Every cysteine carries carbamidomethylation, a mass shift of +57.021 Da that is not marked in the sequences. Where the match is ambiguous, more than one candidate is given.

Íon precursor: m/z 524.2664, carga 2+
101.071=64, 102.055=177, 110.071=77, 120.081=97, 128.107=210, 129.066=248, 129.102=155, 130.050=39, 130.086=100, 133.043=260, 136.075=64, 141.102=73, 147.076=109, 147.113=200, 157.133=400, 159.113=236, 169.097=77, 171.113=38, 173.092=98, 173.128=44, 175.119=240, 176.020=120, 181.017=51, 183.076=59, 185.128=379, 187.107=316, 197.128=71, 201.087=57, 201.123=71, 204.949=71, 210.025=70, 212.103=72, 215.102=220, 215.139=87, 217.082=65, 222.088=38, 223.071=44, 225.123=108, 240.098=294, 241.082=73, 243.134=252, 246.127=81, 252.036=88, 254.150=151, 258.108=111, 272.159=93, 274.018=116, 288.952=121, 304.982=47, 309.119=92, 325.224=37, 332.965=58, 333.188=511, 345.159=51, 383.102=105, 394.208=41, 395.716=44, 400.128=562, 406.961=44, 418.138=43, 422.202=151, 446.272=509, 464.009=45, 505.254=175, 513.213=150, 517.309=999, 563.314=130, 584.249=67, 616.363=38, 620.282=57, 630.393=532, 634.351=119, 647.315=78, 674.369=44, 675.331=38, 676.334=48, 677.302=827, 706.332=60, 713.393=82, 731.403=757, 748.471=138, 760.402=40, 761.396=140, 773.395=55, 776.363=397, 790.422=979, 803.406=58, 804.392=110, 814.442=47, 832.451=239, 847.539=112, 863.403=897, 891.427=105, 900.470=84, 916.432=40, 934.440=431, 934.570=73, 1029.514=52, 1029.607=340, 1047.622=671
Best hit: IASVGDCGLR (confidence 99%)
PTMs: only the fixed ones; Calculated monoisotopic mass: 1046.5179 Da
Fragment assignments: 863.403 = y(8), 677.302 = y(6), 934.440 = y(9), 157.133 = a(2), 776.363 = y(7), 185.128 = b(2), 133.043 = imm C(cam), 175.119 = y(1), 505.254 = y(4), 254.150 = b(3)-H2O, 272.159 = b(3), 620.282 = y(5), 916.432 = y(9)-H2O
Another precursor seems to contribute: EQCLALGTR/2 at m/z 524.27, with 258.108 = b(2), 333.188 = y(3), 418.138 = b(3), 446.272 = y(4), 517.309 = y(5), 630.393 = y(6), 790.422 = y(7)

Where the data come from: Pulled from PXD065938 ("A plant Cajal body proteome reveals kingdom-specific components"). Organism of origin: Nicotiana benthamiana. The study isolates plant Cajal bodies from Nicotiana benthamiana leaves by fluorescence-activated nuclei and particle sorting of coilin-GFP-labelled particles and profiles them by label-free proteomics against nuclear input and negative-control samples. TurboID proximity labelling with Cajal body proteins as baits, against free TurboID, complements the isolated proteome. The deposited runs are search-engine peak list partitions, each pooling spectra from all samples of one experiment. The sample: material: leaf nuclear fractions and isolated Cajal bodies; extract: fluorescence-activated sorted nuclei and particles, crosslink reversed; method: label-free, Orbitrap Exploris 480, top20 HCD; pooled peak list. Digestion was done with trypsin. Fragment peaks have been charge-reduced to 1+ wherever their charge could be determined.